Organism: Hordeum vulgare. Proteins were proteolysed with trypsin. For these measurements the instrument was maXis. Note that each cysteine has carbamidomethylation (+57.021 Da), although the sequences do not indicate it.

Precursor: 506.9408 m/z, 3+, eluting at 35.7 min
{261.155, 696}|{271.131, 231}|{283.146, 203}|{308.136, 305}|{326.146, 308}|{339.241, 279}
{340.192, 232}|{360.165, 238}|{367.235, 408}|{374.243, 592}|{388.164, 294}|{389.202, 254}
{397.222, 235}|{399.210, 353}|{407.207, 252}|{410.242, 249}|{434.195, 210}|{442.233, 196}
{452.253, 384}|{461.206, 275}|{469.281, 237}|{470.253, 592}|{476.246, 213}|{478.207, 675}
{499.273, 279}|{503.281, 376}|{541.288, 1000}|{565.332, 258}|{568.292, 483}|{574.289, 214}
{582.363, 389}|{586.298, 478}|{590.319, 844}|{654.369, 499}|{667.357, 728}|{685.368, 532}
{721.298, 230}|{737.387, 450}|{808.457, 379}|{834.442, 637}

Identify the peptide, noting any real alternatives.
FITHSVPFSEINK (confidence 0.99)

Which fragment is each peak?
374.243: y3
503.281: y4
590.319: y5
737.387: y6
834.442: y7
261.155: b2
499.273: b4
586.298: b5
685.368: b6
568.292: b5-H2O
667.357: b6-H2O
308.136: THS-H2O internal
326.146: THS internal
461.206: PFSE internal
574.289: PFSEI internal

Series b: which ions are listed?
b2, b4, b5 and b6.

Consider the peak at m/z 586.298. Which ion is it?
The ion observed at m/z 586.298 is b5. It represents the first 5 residues (FITHS), charge 1+.

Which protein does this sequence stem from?
Alcohol dehydrogenase 1 (Adh1, Q94L27), residues 348 to 360 (shared; other genes: 1).

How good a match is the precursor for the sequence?
Theoretical m/z = 506.9366, thus error = +8.4 ppm.